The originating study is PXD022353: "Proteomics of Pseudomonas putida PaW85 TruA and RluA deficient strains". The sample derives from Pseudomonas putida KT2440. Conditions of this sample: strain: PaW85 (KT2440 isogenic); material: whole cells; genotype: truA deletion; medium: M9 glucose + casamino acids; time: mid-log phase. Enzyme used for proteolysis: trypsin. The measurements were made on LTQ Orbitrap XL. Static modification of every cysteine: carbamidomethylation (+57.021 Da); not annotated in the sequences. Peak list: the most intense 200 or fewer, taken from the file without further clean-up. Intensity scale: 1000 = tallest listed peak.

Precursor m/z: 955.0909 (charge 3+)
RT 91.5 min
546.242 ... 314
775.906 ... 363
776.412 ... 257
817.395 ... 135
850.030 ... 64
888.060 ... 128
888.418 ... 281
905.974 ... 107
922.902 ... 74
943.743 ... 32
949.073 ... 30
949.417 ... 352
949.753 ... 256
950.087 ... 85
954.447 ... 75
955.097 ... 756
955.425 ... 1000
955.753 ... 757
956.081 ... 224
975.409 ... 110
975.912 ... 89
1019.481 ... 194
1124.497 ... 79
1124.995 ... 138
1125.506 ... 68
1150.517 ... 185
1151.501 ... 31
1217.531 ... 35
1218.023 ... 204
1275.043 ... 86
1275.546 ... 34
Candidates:
  TTLNGEGLQHEDGHSHMMAGTIPNCR | 0.90
PTMs: only the fixed ones
Error: -3.0 ppm
Intensity explained: 80%
Backbone bonds with an ion: 9 of 25
Taxon: Pseudomonas putida
Residues whose order the peaks leave open: T1-L3, G5-E6, G7-Q9, H10-H16, G20-I22, P23-R26
Peaks accounted for: 546.242 (y4) | 817.395 (y7) | 850.030 (y23+++) | 888.418 (y8) | 922.902 (b17++) | 949.073 (prec-H2O+++) | 949.417 (prec-NH3+++) | 949.753 (prec-NH3+++ iso1) | 950.087 (prec-NH3+++ iso2) | 955.097 (prec+++) | 955.425 (prec+++ iso1) | 955.753 (prec+++ iso2) | 956.081 (prec+++ iso3) | 975.409 (y17++) | 975.912 (y17++ iso1) | 1019.481 (y9) | 1124.497 (y20++) | 1124.995 (y20++ iso1) | 1125.506 (y20++ iso2) | 1150.517 (y10) | 1217.531 (y22++)